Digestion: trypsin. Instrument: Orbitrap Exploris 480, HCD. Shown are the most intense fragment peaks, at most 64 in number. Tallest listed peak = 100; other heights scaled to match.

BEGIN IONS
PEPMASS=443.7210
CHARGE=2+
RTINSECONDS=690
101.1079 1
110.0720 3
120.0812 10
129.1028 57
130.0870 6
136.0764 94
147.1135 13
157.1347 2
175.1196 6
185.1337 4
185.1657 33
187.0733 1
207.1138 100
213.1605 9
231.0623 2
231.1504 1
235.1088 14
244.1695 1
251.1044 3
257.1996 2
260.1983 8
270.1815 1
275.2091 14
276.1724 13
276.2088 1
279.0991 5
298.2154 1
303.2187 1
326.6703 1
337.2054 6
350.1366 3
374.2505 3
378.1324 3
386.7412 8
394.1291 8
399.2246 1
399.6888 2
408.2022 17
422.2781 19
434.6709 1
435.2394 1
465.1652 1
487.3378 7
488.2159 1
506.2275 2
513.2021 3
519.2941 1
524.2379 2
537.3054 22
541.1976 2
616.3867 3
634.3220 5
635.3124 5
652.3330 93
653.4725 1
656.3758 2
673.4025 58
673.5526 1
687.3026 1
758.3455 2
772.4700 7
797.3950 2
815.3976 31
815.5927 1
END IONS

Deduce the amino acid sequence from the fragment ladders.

Since the precursor at m/z 443.7210 has charge 2+, its neutral mass is 885.427 Da.

y series (read from the C-terminus; start 19.018, water plus a proton):
y1 147.1135: +128.0957 = K
y2 275.2091: +128.0956 = K
y3 422.2781: +147.0690 = F
y4 537.3054: +115.0273 = D
y5 652.3330: +115.0276 = D
y6 815.3976: +163.0646 = Y
From the end of the y ladder to the whole peptide (MH+): 71.04 = A

b ladder from the N-terminus, baseline proton = 1.007:
b2 235.1088: +234.1015 = a gap consistent with A + Y, or F + S, or H + P
b3 350.1366: +115.0278 = D
b4 465.1652: +115.0286 = D
The gap from the last b ion to the whole peptide (MH+, less water) is 403.26, which corresponds to unidentified residues

This spectrum was matched to AYDDFKK, which has a computed mass of 885.423 Da.

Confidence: secure
Interpreted peaks:
101.1079: immonium K
120.0812: immonium F
129.1028: y1-H2O
130.0870: y1-NH3
136.0764: immonium Y
147.1135: y1
207.1138: a2
231.0623: internal DD
235.1088: b2
251.1044: internal YD-CO
257.1996: y2-H2O
275.2091: y2
276.1724: internal FK
279.0991: internal YD
326.6703: y5++
350.1366: b3
378.1324: internal DDF
394.1291: internal YDD
399.6888: y6-NH3++
408.2022: y6++
422.2781: y3
465.1652: b4
506.2275: internal DDFK
519.2941: y4-H2O
537.3054: y4
541.1976: internal YDDF
634.3220: y5-H2O
635.3124: y5-NH3
652.3330: y5
815.3976: y6
Likely co-fragmented peptide: LVGEIAKR, charge 2, m/z 443.28; its peaks: y1 175.1196, b2 213.1605, b3 270.1815, y3 374.2505, b4 399.2246, y4 487.3378, y6 673.4025, y7 772.4700